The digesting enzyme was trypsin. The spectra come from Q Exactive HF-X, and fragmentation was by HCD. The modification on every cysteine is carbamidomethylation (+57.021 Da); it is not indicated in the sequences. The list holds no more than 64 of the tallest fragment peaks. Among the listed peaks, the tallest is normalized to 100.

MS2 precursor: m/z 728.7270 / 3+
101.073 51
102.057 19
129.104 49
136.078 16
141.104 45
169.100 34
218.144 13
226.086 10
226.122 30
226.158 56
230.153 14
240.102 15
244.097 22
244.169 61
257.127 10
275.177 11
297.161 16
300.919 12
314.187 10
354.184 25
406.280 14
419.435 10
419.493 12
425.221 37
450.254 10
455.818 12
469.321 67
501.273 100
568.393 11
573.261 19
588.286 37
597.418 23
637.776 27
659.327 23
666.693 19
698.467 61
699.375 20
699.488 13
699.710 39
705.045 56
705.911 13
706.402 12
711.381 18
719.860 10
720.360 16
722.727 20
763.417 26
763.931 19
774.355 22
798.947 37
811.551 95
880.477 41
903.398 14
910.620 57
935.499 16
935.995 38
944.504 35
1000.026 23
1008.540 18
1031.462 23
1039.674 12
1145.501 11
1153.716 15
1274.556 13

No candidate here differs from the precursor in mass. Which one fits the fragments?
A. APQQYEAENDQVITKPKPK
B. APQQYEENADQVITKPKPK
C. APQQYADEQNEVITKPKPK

APQQYADEQNEVITKPKPK, candidate C. Matched b and y ions by option: 17 for A, 17 for B and 22 for C.

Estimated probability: 98%
Fragment ions: immonium Q (101.073), immonium E (102.057), y1-H2O (129.104), immonium Y (136.078), a2 (141.104), b2 (169.100), internal NE-H2O (226.086), internal PQ (226.122), y2-H2O (226.158), internal TK (230.153), internal NE (244.097), y2 (244.169), internal QQ (257.127), b3 (297.161), internal PQQ (354.184), y7²⁺ (406.280), b4 (425.221), y8²⁺ (455.818), y4 (469.321), b5 (588.286), y5 (597.418), b6 (659.327), y6 (698.467), y18³⁺ (705.045), y12²⁺ (705.911), precursor-H2O³⁺ (722.727), b7 (774.355), y14²⁺ (798.947), y7 (811.551), y15²⁺ (880.477), b8 (903.398), y8 (910.620), y16-H2O²⁺ (935.499), y16-NH3²⁺ (935.995), y16²⁺ (944.504), y17-NH3²⁺ (1000.026), y17²⁺ (1008.540), b9 (1031.462), y9 (1039.674), b10 (1145.501), y10 (1153.716), b11 (1274.556)